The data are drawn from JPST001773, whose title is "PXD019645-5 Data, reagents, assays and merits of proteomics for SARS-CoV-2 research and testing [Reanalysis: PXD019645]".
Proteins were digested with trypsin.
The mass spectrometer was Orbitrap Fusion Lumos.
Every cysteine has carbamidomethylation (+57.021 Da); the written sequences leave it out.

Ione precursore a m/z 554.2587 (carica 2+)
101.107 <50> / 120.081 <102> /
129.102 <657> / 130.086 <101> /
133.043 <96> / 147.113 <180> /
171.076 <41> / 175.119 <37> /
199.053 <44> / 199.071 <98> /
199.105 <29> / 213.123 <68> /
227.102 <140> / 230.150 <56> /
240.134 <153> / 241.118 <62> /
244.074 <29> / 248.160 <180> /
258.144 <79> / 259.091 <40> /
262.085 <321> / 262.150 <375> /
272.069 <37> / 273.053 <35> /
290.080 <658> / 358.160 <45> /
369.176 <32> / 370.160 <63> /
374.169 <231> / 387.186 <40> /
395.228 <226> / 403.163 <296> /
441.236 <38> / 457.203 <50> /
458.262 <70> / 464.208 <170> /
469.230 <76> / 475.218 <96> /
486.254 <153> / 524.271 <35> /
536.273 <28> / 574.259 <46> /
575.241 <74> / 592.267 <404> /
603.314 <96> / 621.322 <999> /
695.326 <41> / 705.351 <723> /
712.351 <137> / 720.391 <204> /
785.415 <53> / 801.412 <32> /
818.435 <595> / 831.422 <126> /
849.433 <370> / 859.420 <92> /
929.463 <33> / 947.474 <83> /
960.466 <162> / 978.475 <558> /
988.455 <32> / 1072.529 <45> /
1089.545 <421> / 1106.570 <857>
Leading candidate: CEILQSDSR
Posterior probability: 99%
Modifications: only the fixed ones
Theoretical neutral mass: 1106.5026 Da
Precursor error: +0.2 ppm
Matched intensity: 35%
Cleavages seen: 7 of 8
Measured neutral mass: 1106.503 Da
Fragment ions: 175.119 (y1 +R), 262.150 (y2 +S), 464.208 (y4 +SD), 592.267 (y5 +Q), 705.351 (y6 +L), 818.435 (y7 +I), 947.474 (y8 +E), 290.080 (b2 +CE), 403.163 (b3 +I), 574.259 (y5-H2O), 575.241 (y5-NH3), 801.412 (y7-NH3), 929.463 (y8-H2O), 272.069 (b2-H2O), 133.043 (a1), 262.085 (a2)